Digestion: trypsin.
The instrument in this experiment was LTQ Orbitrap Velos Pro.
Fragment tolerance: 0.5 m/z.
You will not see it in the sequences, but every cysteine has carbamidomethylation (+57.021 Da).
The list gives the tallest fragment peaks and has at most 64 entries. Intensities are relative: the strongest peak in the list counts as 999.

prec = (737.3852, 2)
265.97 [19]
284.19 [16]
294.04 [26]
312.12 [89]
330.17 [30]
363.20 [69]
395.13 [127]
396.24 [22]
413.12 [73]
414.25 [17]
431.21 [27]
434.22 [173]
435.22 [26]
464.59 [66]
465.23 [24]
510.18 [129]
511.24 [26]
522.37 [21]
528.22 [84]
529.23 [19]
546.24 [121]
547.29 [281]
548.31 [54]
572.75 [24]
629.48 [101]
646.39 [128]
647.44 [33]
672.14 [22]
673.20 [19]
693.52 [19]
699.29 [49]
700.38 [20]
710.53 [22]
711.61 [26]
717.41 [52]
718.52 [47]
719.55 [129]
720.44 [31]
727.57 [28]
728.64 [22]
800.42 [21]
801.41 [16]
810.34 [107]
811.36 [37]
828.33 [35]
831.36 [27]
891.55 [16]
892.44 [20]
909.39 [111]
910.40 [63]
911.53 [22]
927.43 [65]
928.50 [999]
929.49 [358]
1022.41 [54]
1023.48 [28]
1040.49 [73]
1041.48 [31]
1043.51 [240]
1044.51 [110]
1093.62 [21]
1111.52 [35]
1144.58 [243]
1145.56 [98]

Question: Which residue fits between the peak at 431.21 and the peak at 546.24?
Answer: The spacing comes out at 115.03. That corresponds to aspartate (D), residue mass 115.03.

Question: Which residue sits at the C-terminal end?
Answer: The residue is arginine (R).

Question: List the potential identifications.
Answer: {"ESITDPNAVIASTR": "very strong, 99%"}

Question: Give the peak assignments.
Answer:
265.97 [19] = none
284.19 [16] = none
294.04 [26] = none
312.12 [89] = b3-H2O
330.17 [30] = b3
363.20 [69] = y3
395.13 [127] = none
396.24 [22] = none
413.12 [73] = b4-H2O
414.25 [17] = b4-H2O isotope
431.21 [27] = b4
434.22 [173] = y4
435.22 [26] = y4 isotope
464.59 [66] = none
465.23 [24] = none
510.18 [129] = none
511.24 [26] = none
522.37 [21] = y10^2+
528.22 [84] = b5-H2O
529.23 [19] = none
546.24 [121] = b5
547.29 [281] = y5
548.31 [54] = y5 isotope
572.75 [24] = y11^2+
629.48 [101] = y12^2+
646.39 [128] = y6
647.44 [33] = y6 isotope
672.14 [22] = none
673.20 [19] = none
693.52 [19] = none
699.29 [49] = none
700.38 [20] = none
710.53 [22] = none
711.61 [26] = none
717.41 [52] = y7
718.52 [47] = none
719.55 [129] = none
720.44 [31] = none
727.57 [28] = none
728.64 [22] = none
800.42 [21] = a8
801.41 [16] = none
810.34 [107] = b8-H2O
811.36 [37] = none
828.33 [35] = b8
831.36 [27] = y8
891.55 [16] = none
892.44 [20] = none
909.39 [111] = b9-H2O
910.40 [63] = none
911.53 [22] = none
927.43 [65] = b9
928.50 [999] = y9
929.49 [358] = y9 isotope
1022.41 [54] = b10-H2O
1023.48 [28] = none
1040.49 [73] = b10
1041.48 [31] = b10 isotope
1043.51 [240] = y10
1044.51 [110] = y10 isotope
1093.62 [21] = b11-H2O
1111.52 [35] = b11
1144.58 [243] = y11
1145.56 [98] = y11 isotope

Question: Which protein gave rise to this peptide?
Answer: Integral membrane protein (ERS007681_00873, A0A654T5Y8), residues 455 to 468 (not unique: other genes encoding it, 7).

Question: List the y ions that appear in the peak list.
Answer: y3, y4, y5, y6, y7, y8, y9, y10, y11 and y12.

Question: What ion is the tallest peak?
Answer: m/z: 928.50 | Ion: y9 | Description: the last 9 residues (PNAVIASTR), charge 1+

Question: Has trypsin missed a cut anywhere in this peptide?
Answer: No missed cleavages.